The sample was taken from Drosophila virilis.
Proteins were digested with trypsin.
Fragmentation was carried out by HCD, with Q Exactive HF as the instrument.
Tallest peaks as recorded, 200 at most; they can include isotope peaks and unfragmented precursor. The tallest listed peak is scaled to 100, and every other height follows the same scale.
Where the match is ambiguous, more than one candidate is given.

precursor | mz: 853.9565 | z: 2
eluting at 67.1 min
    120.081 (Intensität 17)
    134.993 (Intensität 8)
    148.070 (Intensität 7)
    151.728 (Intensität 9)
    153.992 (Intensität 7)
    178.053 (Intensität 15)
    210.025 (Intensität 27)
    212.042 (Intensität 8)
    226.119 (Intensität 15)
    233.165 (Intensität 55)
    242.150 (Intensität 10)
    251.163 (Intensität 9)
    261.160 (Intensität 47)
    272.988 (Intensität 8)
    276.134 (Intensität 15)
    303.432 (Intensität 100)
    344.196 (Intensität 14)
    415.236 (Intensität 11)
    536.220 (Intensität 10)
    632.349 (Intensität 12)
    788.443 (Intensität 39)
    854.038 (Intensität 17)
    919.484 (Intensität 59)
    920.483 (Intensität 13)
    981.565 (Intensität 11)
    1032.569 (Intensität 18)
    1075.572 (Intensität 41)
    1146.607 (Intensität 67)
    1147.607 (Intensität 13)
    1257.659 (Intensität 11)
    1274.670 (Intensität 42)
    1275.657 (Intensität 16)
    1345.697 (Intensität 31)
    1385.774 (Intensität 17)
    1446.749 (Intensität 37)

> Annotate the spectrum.
120.081 [imm. F]; 226.119 [internal PQ]; 233.165 [a2]; 242.150 [internal QI]; 261.160 [b2]; 276.134 [y2-H2O]; 344.196 [b3-H2O]; 415.236 [b4-H2O]; 632.349 [y5]; 788.443 [b7]; 919.484 [b8]; 920.483 [b8+i]; 1032.569 [y8]; 1075.572 [b9]; 1146.607 [y9]; 1147.607 [y9+i]; 1257.659 [y10-NH3]; 1274.670 [y10]; 1345.697 [y11]; 1446.749 [y12]

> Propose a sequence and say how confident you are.
LFTAQNIMRPQIQF
Certainty: 0.99